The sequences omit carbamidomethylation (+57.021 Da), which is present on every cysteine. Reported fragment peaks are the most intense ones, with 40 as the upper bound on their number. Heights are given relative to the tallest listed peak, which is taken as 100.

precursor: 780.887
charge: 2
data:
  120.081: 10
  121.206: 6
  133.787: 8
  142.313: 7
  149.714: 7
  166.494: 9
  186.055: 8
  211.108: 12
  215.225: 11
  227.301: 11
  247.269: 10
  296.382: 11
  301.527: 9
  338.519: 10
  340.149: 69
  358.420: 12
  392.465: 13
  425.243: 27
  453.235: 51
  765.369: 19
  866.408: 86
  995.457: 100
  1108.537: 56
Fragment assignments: 765.369 y6, 866.408 y7 +T, 995.457 y8 +E, 1108.537 y9 +L, 211.108 b2 +LN[Ammonia-loss], 340.149 b3 +E, 453.235 b4 +L, 425.243 a4, 120.081 imm(F)
Proposed peptide: LN[Ammonia-loss]ELLETSNFQNR
Reliability: 75%
Competing matches: -

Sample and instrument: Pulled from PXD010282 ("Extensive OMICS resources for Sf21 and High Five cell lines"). Species in the dataset: Spodoptera frugiperda and Trichoplusia ni. The sample: strain: High Five; material: cells; extract: tryptic peptides, high pH reversed-phase prefractionated; method: MaxQuant Andromeda peak list, HCD FTMS. Peptides were produced with trypsin as the protease. Fragment peaks have been charge-reduced to 1+ wherever their charge could be determined.